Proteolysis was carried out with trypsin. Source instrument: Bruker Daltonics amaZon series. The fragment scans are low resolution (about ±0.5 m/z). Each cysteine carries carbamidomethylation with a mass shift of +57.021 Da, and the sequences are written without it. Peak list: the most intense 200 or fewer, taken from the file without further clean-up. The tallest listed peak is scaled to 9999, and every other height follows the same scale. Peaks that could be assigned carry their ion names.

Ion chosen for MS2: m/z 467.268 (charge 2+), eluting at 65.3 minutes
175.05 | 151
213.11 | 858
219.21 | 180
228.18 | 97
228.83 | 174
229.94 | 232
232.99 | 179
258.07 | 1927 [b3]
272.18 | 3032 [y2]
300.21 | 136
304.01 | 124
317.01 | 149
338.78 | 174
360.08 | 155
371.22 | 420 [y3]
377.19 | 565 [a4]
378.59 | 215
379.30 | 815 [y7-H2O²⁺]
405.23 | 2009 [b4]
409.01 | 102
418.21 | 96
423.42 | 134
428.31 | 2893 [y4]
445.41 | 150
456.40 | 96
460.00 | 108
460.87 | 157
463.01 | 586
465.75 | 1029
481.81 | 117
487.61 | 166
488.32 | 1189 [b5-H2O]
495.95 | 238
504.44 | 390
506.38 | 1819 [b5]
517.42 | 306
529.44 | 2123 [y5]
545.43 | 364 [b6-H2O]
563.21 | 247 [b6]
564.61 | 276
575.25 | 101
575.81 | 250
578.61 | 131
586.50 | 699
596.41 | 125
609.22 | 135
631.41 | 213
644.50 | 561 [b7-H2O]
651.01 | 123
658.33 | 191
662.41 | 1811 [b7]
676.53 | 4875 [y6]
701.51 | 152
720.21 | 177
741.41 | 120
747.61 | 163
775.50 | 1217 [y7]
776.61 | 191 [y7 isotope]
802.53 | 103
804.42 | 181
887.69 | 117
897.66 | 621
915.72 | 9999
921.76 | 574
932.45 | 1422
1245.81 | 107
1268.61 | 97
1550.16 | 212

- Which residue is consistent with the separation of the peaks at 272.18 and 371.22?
  The distance between the peaks is 99.04, which fits the residue mass of valine (V), 99.07.

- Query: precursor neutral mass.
  932.521 Da, from (m/z − 1.00728) × 2.

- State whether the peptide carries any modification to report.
  No, none to report.

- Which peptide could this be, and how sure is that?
  #1 TGVFTGVPR 0.99

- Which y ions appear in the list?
  y2, y3, y4, y5, y6 and y7.

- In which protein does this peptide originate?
  Ig domain-containing protein (dnl_40960, A0A975GHS4), residues 560 to 568.